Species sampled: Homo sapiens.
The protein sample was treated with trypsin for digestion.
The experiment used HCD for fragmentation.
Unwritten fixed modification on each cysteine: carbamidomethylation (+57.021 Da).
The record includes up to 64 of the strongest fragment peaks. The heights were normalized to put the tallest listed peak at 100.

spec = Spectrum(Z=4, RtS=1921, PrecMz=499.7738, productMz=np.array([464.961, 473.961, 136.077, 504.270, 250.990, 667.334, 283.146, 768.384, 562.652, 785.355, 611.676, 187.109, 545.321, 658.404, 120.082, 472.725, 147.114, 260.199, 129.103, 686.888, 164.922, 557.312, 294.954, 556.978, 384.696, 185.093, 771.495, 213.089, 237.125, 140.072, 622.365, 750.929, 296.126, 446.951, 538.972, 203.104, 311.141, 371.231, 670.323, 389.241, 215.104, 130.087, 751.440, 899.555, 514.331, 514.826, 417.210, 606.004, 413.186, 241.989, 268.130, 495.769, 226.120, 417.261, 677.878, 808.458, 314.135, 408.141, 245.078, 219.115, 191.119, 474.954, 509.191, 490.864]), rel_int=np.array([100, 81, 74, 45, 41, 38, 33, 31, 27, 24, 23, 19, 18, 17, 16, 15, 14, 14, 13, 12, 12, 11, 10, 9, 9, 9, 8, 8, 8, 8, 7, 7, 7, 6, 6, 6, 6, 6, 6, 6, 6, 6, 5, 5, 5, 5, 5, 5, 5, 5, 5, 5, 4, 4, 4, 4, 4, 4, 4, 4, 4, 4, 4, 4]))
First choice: YFANKETDKQILQNRK - confident, 99%
Modifications: none | Chemical formula: C88H142N26O27 | Monoisotopic mass: 1995.0538 Da | Precursor error: +6.2 ppm | Matched intensity: 33% | Bond coverage: 13 of 15 | Taxon: Homo sapiens | Precursor neutral mass: 1995.066 Da | Stretches of unproven order: T7-D8, N14-R15
What each peak is:
136.077  Y immonium
283.146  a2
562.652  y14+++
611.676  y15+++
545.321  y4
658.404  y5
120.082  F immonium
147.114  y1
129.103  y1-H2O
686.888  y11++
771.495  y6
622.365  y10++
750.929  y12++
538.972  y13+++
311.141  b2
130.087  y1-NH3
899.555  y7
514.331  y8++
417.261  y3
677.878  y11-H2O++